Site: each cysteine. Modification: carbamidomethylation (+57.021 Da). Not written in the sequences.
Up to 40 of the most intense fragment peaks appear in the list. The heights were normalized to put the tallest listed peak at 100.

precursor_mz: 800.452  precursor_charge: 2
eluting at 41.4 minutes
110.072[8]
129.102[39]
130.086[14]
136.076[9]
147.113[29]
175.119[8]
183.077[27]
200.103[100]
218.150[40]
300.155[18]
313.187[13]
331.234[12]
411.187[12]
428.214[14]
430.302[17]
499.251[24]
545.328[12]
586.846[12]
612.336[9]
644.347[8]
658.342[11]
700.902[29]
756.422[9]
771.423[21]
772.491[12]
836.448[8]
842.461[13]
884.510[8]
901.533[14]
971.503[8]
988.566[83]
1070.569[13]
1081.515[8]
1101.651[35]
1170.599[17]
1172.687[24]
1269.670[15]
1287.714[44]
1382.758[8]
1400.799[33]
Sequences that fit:
1. AQLDAISEKVDVIAK: near certain
Modified residues: none
Molecular formula: C70H122N18O24
Calculated mass: 1598.8879 Da
Matched intensity: 86%
Bond coverage: 12 of 14
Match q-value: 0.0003
Residues whose order the peaks leave open: A1-Q2, K9-V10
Assigned peaks:
110.072[8] <unknown>
129.102[39] <y1-18>
130.086[14] <y1-17>
136.076[9] <unknown>
147.113[29] <y1>
175.119[8] <unknown>
183.077[27] <b2-17>
200.103[100] <b2>
218.150[40] <y2>
300.155[18] <int LDA>
313.187[13] <b3>
331.234[12] <y3>
411.187[12] <b4-17>
428.214[14] <b4>
430.302[17] <y4>
499.251[24] <b5>
545.328[12] <y5>
586.846[12] <y11(2+)>
612.336[9] <b6>
644.347[8] <unknown>
658.342[11] <unknown>
700.902[29] <y13(2+)>
756.422[9] <y14-17(2+)>
771.423[21] <unknown>
772.491[12] <y7>
836.448[8] <unknown>
842.461[13] <unknown>
884.510[8] <y8-17>
901.533[14] <y8>
971.503[8] <unknown>
988.566[83] <y9>
1070.569[13] <unknown>
1081.515[8] <unknown>
1101.651[35] <y10>
1170.599[17] <b11>
1172.687[24] <y11>
1269.670[15] <b12>
1287.714[44] <y12>
1382.758[8] <b13>
1400.799[33] <y13>

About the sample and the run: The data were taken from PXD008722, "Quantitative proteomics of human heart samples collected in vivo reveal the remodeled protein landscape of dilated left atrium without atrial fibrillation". Taxon: Homo sapiens. Conditions of this sample: material: right atrium biopsy; clinical group: mitral valve regurgitation; fraction: 10. Digestion enzyme: trypsin. Run on Q Exactive, fragmented with HCD.